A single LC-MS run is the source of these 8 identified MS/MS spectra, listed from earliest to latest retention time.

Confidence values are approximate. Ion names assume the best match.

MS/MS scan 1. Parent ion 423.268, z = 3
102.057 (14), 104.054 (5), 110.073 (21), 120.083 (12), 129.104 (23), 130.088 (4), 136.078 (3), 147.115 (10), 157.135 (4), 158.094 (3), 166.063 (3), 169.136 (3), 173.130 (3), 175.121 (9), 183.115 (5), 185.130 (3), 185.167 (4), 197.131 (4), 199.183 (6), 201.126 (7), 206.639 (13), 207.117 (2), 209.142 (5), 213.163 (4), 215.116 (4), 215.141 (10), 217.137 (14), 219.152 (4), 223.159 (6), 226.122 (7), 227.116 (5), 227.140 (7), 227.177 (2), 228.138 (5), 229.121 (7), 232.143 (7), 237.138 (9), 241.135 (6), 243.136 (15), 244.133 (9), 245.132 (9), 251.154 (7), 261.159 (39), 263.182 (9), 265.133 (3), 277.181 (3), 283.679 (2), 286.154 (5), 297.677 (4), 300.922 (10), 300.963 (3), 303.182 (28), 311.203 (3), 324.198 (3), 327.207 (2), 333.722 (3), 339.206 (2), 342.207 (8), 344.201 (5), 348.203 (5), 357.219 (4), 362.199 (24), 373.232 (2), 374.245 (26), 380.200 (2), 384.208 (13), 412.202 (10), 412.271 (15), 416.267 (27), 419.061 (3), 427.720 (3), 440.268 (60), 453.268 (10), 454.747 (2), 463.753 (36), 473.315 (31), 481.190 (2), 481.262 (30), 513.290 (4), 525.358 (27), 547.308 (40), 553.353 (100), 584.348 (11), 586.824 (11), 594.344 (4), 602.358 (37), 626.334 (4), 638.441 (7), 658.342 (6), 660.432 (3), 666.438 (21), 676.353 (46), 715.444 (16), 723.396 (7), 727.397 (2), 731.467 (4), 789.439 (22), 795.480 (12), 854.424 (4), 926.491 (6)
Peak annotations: {"102.06": "Imm-E", "129.10": "y1-H2O", "130.09": "y1-NH3", "147.12": "y1", "227.12": "b2-NH3", "244.13": "y2-NH3", "261.16": "y2", "277.18": "b5²⁺", "324.20": "LEV-H2O internal", "327.21": "VLN internal", "333.72": "b6²⁺", "342.21": "LEV internal", "357.22": "y3-NH3", "374.25": "y3", "412.27": "a4", "440.27": "b4", "473.32": "y4", "525.36": "a5", "553.35": "b5", "584.35": "y5-H2O", "602.36": "y5", "638.44": "a6", "666.44": "b6", "715.44": "y6", "795.48": "b7"}
ID: SRPVLLEVLNK - confident
Modifications: none | Elemental formula: C57H102N16O16
Another precursor seems to contribute: PFVHIEMLAGR/3 at m/z 423.90, with y1 175.12, y2 232.14, b2 245.13, y3 303.18, b3 344.20, y4 416.27, b4 481.26, y5 547.31, b5 594.34, y6 676.35, b6 723.40, y7 789.44

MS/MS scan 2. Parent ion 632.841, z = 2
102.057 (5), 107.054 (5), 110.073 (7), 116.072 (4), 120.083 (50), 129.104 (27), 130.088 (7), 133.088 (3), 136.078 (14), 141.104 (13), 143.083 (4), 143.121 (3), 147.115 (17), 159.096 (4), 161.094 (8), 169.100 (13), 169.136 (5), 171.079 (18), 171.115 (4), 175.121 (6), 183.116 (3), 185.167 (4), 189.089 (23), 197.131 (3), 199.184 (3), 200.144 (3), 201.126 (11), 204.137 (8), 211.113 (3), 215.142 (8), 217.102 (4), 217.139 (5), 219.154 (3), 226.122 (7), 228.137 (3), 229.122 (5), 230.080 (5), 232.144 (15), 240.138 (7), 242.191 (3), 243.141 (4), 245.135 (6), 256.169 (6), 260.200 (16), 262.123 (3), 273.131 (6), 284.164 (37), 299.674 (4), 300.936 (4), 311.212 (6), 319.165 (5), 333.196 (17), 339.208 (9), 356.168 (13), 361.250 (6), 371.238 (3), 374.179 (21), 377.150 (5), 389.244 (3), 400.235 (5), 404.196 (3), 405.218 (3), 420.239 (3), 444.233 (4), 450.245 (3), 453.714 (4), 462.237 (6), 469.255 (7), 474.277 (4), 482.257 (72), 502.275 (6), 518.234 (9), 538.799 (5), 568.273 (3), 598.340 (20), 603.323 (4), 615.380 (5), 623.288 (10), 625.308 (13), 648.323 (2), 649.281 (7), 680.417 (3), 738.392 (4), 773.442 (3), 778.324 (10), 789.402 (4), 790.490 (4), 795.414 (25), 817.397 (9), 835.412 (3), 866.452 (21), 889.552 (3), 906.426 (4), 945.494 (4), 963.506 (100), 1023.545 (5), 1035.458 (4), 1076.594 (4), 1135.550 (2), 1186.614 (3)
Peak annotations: {"102.06": "Imm-E", "129.10": "y1-H2O", "130.09": "y1-NH3", "136.08": "Imm-Y", "141.10": "PA-CO internal", "143.12": "GL-CO internal", "147.12": "y1", "159.10": "Imm-W", "161.09": "a2", "169.10": "PA internal", "171.08": "b2-H2O", "171.12": "GL internal", "189.09": "b2", "197.13": "TI-H2O internal", "215.14": "TI internal", "226.12": "PAG internal", "284.16": "b3-H2O", "333.20": "y2", "339.21": "IPAG internal", "405.22": "AGLY internal", "444.23": "y3-H2O", "462.24": "y3", "482.26": "y8²⁺", "502.28": "PAGLY internal", "538.80": "y9²⁺", "625.31": "y4", "738.39": "y5", "795.41": "y6", "866.45": "y7", "945.49": "y8-H2O", "963.51": "y8", "1076.59": "y9"}
ID: STIPAGLYEWK - confident
Modifications: none | Elemental formula: C60H89N13O17

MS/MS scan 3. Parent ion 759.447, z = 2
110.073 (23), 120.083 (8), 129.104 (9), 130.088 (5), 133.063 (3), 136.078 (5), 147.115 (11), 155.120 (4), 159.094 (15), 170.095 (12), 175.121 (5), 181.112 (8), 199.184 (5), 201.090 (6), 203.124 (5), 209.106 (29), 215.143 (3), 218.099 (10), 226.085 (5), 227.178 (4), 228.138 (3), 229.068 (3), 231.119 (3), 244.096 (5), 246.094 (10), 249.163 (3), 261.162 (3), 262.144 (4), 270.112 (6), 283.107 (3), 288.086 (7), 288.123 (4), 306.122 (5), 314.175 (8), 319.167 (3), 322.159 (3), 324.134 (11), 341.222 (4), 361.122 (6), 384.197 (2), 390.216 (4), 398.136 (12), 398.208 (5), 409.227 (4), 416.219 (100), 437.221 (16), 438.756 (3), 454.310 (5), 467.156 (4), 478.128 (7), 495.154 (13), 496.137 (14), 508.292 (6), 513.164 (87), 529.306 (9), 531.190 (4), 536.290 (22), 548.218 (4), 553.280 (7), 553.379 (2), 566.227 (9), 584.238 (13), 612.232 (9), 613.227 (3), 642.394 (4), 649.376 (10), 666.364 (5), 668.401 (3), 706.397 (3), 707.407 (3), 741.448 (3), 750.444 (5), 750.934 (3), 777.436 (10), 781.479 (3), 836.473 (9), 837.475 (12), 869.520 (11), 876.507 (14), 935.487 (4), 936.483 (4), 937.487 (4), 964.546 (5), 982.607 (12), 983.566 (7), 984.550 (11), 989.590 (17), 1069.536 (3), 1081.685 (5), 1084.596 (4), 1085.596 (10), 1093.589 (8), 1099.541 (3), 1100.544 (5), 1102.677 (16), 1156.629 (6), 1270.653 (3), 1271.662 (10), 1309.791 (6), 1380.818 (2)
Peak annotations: {"110.07": "Imm-H", "129.10": "y1-H2O", "130.09": "y1-NH3", "147.12": "y1", "181.11": "a2", "199.18": "LI-CO internal", "209.11": "b2", "227.18": "LI internal", "228.14": "GAV internal", "262.14": "y2", "270.11": "PGD internal", "306.12": "b3-H2O", "319.17": "y3", "324.13": "b3", "341.22": "VIGA internal", "398.21": "y4-H2O", "409.23": "a4", "416.22": "y4", "437.22": "b4", "438.76": "b9²⁺", "508.29": "a5", "529.31": "y5", "536.29": "b5", "642.39": "y6", "649.38": "b6", "706.40": "b7", "750.44": "precursor-H2O²⁺", "750.93": "precursor-NH3²⁺", "777.44": "b8", "869.52": "y9", "876.51": "b9", "982.61": "y10", "989.59": "b10", "1081.69": "y11", "1102.68": "b11", "1309.79": "y13", "1380.82": "y14"}
ID: HADLVIGAVLIPGDK - confident
Modifications: none | Elemental formula: C69H116N18O20
Another precursor seems to contribute: NMDATFGLIYSQR/2 at m/z 758.38, with y1 175.12, b2 246.09, b3 361.12, y3 390.22, y4 553.28, y5 666.36, y7 836.47, y9 1084.60, y11 1270.65

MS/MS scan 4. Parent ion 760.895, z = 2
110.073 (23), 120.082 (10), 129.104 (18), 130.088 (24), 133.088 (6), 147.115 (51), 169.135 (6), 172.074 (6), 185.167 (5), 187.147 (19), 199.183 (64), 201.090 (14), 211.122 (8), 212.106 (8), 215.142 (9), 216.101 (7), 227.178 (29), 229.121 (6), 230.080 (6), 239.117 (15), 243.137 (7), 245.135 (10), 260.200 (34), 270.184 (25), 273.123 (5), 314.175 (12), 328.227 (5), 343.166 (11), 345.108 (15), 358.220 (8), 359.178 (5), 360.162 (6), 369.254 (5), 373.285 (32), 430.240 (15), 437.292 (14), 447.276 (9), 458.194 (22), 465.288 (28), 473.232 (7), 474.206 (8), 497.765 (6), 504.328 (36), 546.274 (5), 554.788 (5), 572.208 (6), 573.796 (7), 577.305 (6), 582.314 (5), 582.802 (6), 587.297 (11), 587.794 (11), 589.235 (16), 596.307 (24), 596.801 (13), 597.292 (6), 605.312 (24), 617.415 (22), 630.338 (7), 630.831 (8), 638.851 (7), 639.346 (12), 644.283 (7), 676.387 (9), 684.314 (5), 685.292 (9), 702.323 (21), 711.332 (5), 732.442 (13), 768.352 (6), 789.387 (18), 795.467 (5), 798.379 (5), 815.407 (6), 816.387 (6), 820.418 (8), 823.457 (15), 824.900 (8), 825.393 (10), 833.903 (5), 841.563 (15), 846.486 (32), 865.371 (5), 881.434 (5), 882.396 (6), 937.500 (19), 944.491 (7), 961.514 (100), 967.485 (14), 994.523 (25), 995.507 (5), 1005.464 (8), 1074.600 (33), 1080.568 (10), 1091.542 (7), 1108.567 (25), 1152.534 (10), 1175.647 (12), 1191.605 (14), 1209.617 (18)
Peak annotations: {"120.08": "Imm-F", "129.10": "a2", "130.09": "y1-NH3", "147.12": "y1", "270.18": "b3", "369.25": "b4", "430.24": "y4", "577.31": "y5", "789.39": "y7", "944.49": "b9", "1005.46": "y9", "1152.53": "y10"}
ID: GVIVFTDPDFPGEK - probable
Modifications: none | Elemental formula: C71H105N15O22
Another precursor seems to contribute: IITHPNFNGNTLDNDIMLIK/3 at m/z 761.74, with b2 227.18, y2 260.20, b3 328.23, y3 373.29, b4 465.29, y4 504.33, y5 617.42, b6 676.39, y6 732.44, b7 823.46, y7 846.49, b8 937.50, y8 961.51, b9 994.52, y9 1074.60, b10 1108.57, y10 1175.65, b11 1209.62

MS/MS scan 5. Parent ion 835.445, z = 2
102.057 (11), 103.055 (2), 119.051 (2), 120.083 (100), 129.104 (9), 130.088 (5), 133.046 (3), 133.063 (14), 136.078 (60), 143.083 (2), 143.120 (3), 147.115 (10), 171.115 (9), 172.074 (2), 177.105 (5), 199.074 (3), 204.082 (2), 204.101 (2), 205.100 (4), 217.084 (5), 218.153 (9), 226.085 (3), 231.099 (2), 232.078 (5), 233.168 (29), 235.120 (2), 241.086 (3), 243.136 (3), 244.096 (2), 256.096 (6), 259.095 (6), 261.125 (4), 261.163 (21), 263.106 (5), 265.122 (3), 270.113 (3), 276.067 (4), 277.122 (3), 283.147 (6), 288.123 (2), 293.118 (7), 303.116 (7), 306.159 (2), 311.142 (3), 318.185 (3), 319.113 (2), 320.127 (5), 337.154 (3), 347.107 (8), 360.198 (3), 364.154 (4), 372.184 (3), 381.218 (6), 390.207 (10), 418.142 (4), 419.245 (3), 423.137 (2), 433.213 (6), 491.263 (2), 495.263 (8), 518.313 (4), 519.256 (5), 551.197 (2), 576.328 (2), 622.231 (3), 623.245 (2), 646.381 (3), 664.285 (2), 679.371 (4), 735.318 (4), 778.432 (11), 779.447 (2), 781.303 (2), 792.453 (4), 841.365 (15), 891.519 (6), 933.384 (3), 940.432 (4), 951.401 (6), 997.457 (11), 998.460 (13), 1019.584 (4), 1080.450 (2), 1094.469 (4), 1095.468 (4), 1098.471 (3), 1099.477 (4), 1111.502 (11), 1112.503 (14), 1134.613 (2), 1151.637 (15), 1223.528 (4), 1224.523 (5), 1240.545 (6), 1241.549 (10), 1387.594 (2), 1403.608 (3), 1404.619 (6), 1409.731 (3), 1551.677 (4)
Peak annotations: {"102.06": "Imm-E", "120.08": "Imm-F", "133.06": "y1", "136.08": "Imm-Y", "204.10": "y2", "231.10": "EE-CO internal", "233.17": "a2", "241.09": "EE-H2O internal", "243.14": "LE internal", "244.10": "y3-NH3", "259.10": "EE internal", "261.13": "y3", "261.16": "b2", "306.16": "PHA internal", "372.18": "LEE internal", "390.21": "b3", "419.25": "LPHA internal", "518.31": "PHAIV internal", "519.26": "b4", "576.33": "y11²⁺", "778.43": "y8", "891.52": "y9", "1134.61": "y11-NH3", "1151.64": "y11", "1409.73": "y13"}
ID: FLEEPYLPHAIVGAN - confident
Modifications: none | Elemental formula: C79H116N18O22

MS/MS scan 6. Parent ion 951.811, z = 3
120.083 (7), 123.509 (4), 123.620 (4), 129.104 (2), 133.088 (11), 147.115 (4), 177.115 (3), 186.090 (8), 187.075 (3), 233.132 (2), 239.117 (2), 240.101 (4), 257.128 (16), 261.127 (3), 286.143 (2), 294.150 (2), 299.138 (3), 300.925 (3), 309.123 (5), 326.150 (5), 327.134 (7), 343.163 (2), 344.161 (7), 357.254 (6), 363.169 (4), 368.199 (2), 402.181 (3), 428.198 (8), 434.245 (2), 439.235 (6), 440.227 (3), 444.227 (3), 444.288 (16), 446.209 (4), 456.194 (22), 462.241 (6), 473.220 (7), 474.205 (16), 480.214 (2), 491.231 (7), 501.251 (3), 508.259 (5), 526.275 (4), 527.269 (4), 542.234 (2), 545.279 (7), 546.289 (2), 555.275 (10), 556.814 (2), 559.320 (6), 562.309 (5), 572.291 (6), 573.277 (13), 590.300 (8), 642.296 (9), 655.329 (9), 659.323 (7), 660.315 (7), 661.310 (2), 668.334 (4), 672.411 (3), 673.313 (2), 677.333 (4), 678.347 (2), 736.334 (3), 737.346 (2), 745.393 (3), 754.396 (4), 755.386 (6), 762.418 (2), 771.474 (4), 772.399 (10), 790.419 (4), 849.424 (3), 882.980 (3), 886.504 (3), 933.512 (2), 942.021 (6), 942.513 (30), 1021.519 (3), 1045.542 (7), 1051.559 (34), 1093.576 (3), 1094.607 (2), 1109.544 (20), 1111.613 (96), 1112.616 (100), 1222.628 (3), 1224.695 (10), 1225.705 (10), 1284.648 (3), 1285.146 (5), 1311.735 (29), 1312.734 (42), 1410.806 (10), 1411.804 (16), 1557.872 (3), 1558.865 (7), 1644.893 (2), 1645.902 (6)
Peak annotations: {"129.10": "y1-H2O", "147.12": "y1", "187.08": "b2", "286.14": "b3", "294.15": "y2", "343.16": "b4", "480.21": "y4", "555.28": "y10²⁺", "736.33": "y7", "849.42": "y8", "1045.54": "y10-CH4SO", "1109.54": "y10", "1222.63": "y11", "1284.65": "y23²⁺", "1285.15": "y23²⁺ 13C"}
ID: ADVGSENVMYIHTTLIPYLNAAGEM[Oxidation]K - probable
Modifications: oxidation on M25 | Elemental formula: C125H197N31O41S2
Another precursor seems to contribute: QGASFVSIPQDVIDSPIK/2 at m/z 951.02, with b2 186.09, b3 257.13, b4 344.16, y3 357.25, y4 444.29, b5 491.23, b6 590.30, b7 677.33, y7 771.47, b8 790.42, y8 886.50, y10 1111.61, y11 1224.70, y12 1311.74, y13 1410.81, y14 1557.87

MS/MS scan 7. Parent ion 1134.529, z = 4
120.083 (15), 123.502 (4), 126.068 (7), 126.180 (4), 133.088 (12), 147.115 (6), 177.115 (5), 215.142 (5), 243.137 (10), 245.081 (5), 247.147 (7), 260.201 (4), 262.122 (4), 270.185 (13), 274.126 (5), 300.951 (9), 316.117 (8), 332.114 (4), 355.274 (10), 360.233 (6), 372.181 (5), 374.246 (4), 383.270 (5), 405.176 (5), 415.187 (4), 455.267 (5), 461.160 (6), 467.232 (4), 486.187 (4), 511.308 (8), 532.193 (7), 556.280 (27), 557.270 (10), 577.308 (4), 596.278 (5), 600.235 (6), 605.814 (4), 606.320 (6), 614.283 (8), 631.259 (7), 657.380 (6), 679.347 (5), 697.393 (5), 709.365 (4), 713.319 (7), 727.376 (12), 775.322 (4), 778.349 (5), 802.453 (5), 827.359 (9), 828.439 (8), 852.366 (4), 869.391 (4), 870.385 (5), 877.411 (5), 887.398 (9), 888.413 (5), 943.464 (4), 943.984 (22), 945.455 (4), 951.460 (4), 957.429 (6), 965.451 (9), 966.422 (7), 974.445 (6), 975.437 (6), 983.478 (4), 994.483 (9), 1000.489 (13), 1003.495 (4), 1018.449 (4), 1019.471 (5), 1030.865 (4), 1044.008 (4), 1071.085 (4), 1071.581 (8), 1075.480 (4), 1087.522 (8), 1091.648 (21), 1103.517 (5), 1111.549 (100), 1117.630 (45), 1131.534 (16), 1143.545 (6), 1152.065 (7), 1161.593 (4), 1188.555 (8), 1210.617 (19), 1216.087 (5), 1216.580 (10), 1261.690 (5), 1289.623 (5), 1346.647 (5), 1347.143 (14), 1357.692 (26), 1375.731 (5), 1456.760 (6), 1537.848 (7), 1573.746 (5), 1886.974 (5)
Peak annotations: {"120.08": "Imm-F", "147.12": "y1", "215.14": "a2", "243.14": "b2", "245.08": "ED internal", "247.15": "VF internal", "260.20": "y2", "262.12": "NF internal", "274.13": "LC[Carbamidomethyl] internal", "316.12": "EEG internal", "332.11": "SED internal", "372.18": "b3", "374.25": "y3", "415.19": "DEAV internal", "461.16": "SEDE internal", "511.31": "y4", "556.28": "y9²⁺", "557.27": "b5", "596.28": "b6-H2O", "605.81": "y10²⁺", "606.32": "y10²⁺ 13C", "614.28": "b6", "679.35": "y11²⁺", "697.39": "y5", "709.37": "b7-H2O", "727.38": "b7", "828.44": "y6", "869.39": "b8-H2O", "870.39": "b8-NH3", "887.40": "b8", "943.46": "y7", "994.48": "y17²⁺", "1000.49": "b9", "1044.01": "y18²⁺", "1087.52": "y19²⁺", "1111.55": "y9", "1131.53": "b10", "1188.56": "b11", "1210.62": "y10", "1216.09": "y21²⁺", "1216.58": "y21²⁺ 13C", "1289.62": "y22²⁺", "1346.65": "y23²⁺", "1347.14": "y23²⁺ 13C", "1357.69": "y11", "1456.76": "y12", "1573.75": "y27-NH3²⁺"}
ID: IEEGQGLC[Carbamidomethyl]LMGPSEDNLNFEQSVSEDEAVFVPADMWHNIK - confident
Modifications: carbamidomethylation on C8 | Elemental formula: C196H296N50O68S3

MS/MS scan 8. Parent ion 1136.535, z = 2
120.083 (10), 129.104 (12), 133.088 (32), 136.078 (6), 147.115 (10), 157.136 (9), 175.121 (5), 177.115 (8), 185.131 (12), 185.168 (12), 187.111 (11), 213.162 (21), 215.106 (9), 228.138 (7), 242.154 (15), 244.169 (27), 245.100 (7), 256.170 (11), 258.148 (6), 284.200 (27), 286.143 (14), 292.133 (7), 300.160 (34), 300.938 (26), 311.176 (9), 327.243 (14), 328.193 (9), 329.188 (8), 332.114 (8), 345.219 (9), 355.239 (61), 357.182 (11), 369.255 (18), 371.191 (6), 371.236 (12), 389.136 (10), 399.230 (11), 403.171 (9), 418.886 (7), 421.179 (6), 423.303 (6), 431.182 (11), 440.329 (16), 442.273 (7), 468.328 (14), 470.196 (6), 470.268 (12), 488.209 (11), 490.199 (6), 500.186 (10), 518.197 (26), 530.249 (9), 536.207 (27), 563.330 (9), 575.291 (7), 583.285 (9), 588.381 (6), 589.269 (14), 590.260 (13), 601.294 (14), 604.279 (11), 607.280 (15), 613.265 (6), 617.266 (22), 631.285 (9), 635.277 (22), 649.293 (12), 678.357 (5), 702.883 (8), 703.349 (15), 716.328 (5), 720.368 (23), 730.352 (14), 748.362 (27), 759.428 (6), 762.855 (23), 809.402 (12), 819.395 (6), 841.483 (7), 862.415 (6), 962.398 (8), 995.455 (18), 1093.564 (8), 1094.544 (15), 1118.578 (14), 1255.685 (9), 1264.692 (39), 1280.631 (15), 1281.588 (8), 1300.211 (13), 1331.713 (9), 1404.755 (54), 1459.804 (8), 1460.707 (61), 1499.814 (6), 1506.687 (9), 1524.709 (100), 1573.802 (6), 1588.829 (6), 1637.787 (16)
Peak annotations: {"120.08": "Imm-F", "129.10": "y1-H2O", "147.12": "y1", "244.17": "y2", "286.14": "VAD internal", "292.13": "b3", "328.19": "y3-NH3", "332.11": "SED internal", "345.22": "y3", "389.14": "GSED internal", "399.23": "y4-NH3", "403.17": "b4-H2O", "421.18": "b4", "431.18": "PM[Oxidation]W internal", "518.20": "b5-H2O", "530.25": "PM[Oxidation]WV internal", "536.21": "b5", "563.33": "y5", "601.29": "PM[Oxidation]WVA internal", "607.28": "a6", "617.27": "b6-H2O", "635.28": "b6", "678.36": "y6", "720.37": "a7", "730.35": "b7-H2O", "748.36": "b7", "762.86": "y13²⁺", "809.40": "y7", "819.40": "y14²⁺", "995.46": "y9", "1094.54": "y10", "1460.71": "y13-CH4SO", "1506.69": "y13-H2O", "1524.71": "y13", "1573.80": "y14-CH4SO", "1637.79": "y14"}
ID: FGSEDVLPM[Oxidation]WVADMDFATPK - confident
Modifications: oxidation on M9 | Elemental formula: C103H150N22O32S2

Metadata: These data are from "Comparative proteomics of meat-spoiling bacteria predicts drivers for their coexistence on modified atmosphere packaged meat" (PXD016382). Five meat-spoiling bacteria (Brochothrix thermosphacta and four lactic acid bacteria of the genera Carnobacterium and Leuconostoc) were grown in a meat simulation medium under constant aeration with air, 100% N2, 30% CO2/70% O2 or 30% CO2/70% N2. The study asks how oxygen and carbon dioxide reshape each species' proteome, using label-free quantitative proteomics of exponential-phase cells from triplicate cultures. Sample conditions: material: bacterial cells; medium: meat simulation medium; time: exponential growth phase. The proteins were cleaved with trypsin. Recorded with HCD fragmentation (instrument: Q Exactive HF-X).